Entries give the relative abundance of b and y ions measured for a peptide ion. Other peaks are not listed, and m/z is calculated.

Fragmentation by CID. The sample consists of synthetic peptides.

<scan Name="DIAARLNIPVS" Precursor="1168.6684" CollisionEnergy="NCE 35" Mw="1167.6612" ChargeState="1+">
<m_z>527.294 640.378 754.421 798.483 867.505 869.520 940.557 964.557 1053.641 1063.626</m_z>
<height>50 20 90 20 80 20 40 10 1000 190</height>
<label>"b5" "b6" "b7" "y7" "b8" "y8" "y9" "b9" "y10" "b10"</label>
</scan>

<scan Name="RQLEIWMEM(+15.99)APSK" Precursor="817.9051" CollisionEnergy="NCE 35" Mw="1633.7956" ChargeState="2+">
<m_z>331.198 398.251 402.235 527.294 549.270 554.762 640.378 652.810 675.825 678.313 701.336 739.855 744.852 809.353 826.457 957.497 995.432 1086.540 1108.517 1233.575 1304.613 1488.697</m_z>
<height>421 53 158 211 158 53 474 105 105 158 53 53 105 1000 105 263 158 368 53 105 526 53</height>
<label>"y3" "b3" "y4" "b4" "y5" "y9^2" "b5" "b10^2" "y11^2" "y6" "b11^2" "y12^2" "b12^2" "y7" "b6" "b7" "y8" "b8" "y9" "b9" "b10" "b12"</label>
</scan>

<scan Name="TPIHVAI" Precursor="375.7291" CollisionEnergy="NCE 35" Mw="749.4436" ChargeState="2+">
<m_z>132.102 199.108 203.139 274.663 276.679 302.207 310.182 312.192 325.205 439.266 449.251 548.319 552.350 619.356 649.403</m_z>
<height>340 100 190 170 10 50 700 100 520 60 160 340 250 1000 120</height>
<label>"y1" "b2" "y2" "b5^2" "y5^2" "y3" "b6^2" "b3" "y6^2" "y4" "b4" "b5" "y5" "b6" "y6"</label>
</scan>

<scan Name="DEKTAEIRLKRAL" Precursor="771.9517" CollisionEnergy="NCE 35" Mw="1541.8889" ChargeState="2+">
<m_z>359.240 394.195 435.306 472.246 474.219 487.335 528.788 535.346 545.257 585.870 600.419 649.917 670.886 674.299 706.404 714.438 756.520 869.604 943.484 1069.684 1184.663</m_z>
<height>20 10 40 20 20 30 10 20 10 20 120 220 140 40 300 1000 20 110 160 20 20</height>
<label>"y3" "b7^2" "y7^2" "b8^2" "b4" "y4" "b9^2" "y9^2" "b5" "y10^2" "y5" "y11^2" "b11^2" "b6" "b12^2" "y12^2" "y6" "y7" "b8" "y9" "b10"</label>
</scan>

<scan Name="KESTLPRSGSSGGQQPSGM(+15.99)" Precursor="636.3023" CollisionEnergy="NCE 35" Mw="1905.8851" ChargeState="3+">
<m_z>223.075 310.107 407.159 522.278 535.218 559.309 565.794 594.304 622.815 674.799 686.844 750.874 777.320 799.400 825.381 842.916 871.427 889.902</m_z>
<height>48 32 984 32 81 32 48 32 16 48 226 1000 16 81 16 323 306 16</height>
<label>"y2" "y3" "y4" "b10^2" "y5" "b5" "b11^2" "b12^2" "b13^2" "y14^2" "b14^2" "b15^2" "y8" "b16^2" "y17^2" "b17^2" "b18^2" "y18^2"</label>
</scan>

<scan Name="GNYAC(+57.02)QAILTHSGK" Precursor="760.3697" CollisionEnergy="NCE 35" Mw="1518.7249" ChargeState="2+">
<m_z>291.166 335.135 378.224 406.172 413.743 428.225 477.772 529.273 557.787 566.203 593.306 615.290 642.357 658.806 674.838 687.317 694.261 731.859 755.441 765.298 826.478 878.383 954.537 991.467 1092.514 1114.567 1185.604 1229.573 1316.605 1373.627</m_z>
<height>138 149 11 128 21 287 21 776 96 64 415 11 1000 64 532 106 213 128 53 21 660 298 340 234 181 915 340 213 117 21</height>
<label>"y3" "b3" "y7^2" "b4" "y8^2" "y4" "y9^2" "y5" "y10^2" "b5" "y11^2" "b11^2" "y6" "b12^2" "y12^2" "b13^2" "b6" "y13^2" "y7" "b7" "y8" "b8" "y9" "b9" "b10" "y10" "y11" "b11" "b12" "b13"</label>
</scan>

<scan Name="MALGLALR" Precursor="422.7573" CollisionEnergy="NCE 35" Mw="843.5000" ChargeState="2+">
<m_z>175.119 203.085 288.203 316.169 321.719 357.237 359.240 373.190 472.324 486.274 529.346 557.312 642.430 670.396 713.467</m_z>
<height>300 510 90 340 190 20 310 100 160 160 790 50 1000 30 220</height>
<label>"y1" "b2" "y2" "b3" "y6^2" "y7^2" "y3" "b4" "y4" "b5" "y5" "b6" "y6" "b7" "y7"</label>
</scan>

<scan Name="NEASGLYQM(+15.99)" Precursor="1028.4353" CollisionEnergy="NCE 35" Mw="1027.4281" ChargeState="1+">
<m_z>294.112 315.130 457.175 459.183 570.259 572.267 627.281 714.313 735.331 785.350 863.389 914.392</m_z>
<height>60 40 1000 20 170 350 390 840 650 890 900 140</height>
<label>"y2" "b3" "y3" "b5" "y4" "b6" "y5" "y6" "b7" "y7" "b8" "y8"</label>
</scan>

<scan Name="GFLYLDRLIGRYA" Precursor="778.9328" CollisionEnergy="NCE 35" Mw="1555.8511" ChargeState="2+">
<m_z>253.118 318.181 409.219 424.759 466.241 481.245 482.272 538.814 579.325 594.329 620.346 652.877 676.888 692.409 709.356 734.409 750.422 848.510 865.457 963.537 978.541 1091.625 1148.646</m_z>
<height>40 70 20 1000 140 40 20 10 160 30 60 550 110 190 50 310 50 160 90 10 70 190 60</height>
<label>"y2" "b3" "y3" "y7^2" "y4" "b4" "y8^2" "y9^2" "y5" "b5" "y10^2" "b11^2" "y11^2" "y6" "b6" "b12^2" "y12^2" "y7" "b7" "y8" "b8" "b9" "b10"</label>
</scan>

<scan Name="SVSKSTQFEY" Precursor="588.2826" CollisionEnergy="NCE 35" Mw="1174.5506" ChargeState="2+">
<m_z>182.081 187.108 274.140 311.124 402.235 433.224 458.192 489.267 495.232 497.746 544.767 687.298 718.373 774.330 865.441 902.425 989.457 994.484</m_z>
<height>250 160 40 140 140 60 620 180 80 860 10 70 880 120 500 60 940 1000</height>
<label>"y1" "b2" "b3" "y2" "b4" "b8^2" "y3" "b5" "y8^2" "b9^2" "y9^2" "y5" "b7" "y6" "b8" "y7" "y8" "b9"</label>
</scan>

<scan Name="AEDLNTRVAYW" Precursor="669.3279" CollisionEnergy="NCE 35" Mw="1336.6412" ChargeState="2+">
<m_z>201.087 205.097 316.114 368.160 429.198 439.198 485.751 511.775 538.266 543.241 567.283 569.288 633.809 644.289 694.367 795.415 800.390 899.458 909.458 970.495 1022.542 1133.559 1137.569</m_z>
<height>20 200 60 760 50 80 60 20 230 50 520 70 70 40 70 80 150 200 120 1000 30 700 70</height>
<label>"b2" "y1" "b3" "y2" "b4" "y3" "b9^2" "y8^2" "y4" "b5" "b10^2" "y9^2" "y10^2" "b6" "y5" "y6" "b7" "b8" "y7" "b9" "y8" "b10" "y9"</label>
</scan>

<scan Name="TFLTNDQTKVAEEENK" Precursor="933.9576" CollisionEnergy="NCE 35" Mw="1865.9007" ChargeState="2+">
<m_z>362.207 390.198 463.255 519.241 525.267 577.298 588.299 610.320 645.812 648.284 674.841 692.325 702.834 719.321 739.362 753.358 803.883 809.900 818.389 820.384 860.905 883.434 921.431 946.484 1047.532 1049.526 1148.595 1175.590 1219.632 1290.617 1348.674 1404.660 1477.717 1505.708 1606.760 1618.792 1720.802</m_z>
<height>74 111 74 444 74 148 148 74 111 296 222 296 185 1000 148 852 185 852 556 519 296 333 148 185 333 222 593 444 296 370 481 259 296 259 259 111 37</height>
<label>"b3" "y3" "b4" "y4" "b9^2" "b5" "y10^2" "b11^2" "y11^2" "y5" "b12^2" "b6" "y12^2" "y6" "b13^2" "y13^2" "b14^2" "y14^2" "y7" "b7" "b15^2" "y15^2" "b8" "y8" "y9" "b9" "b10" "y10" "b11" "y11" "b12" "y12" "b13" "y13" "b14" "y14" "b15"</label>
</scan>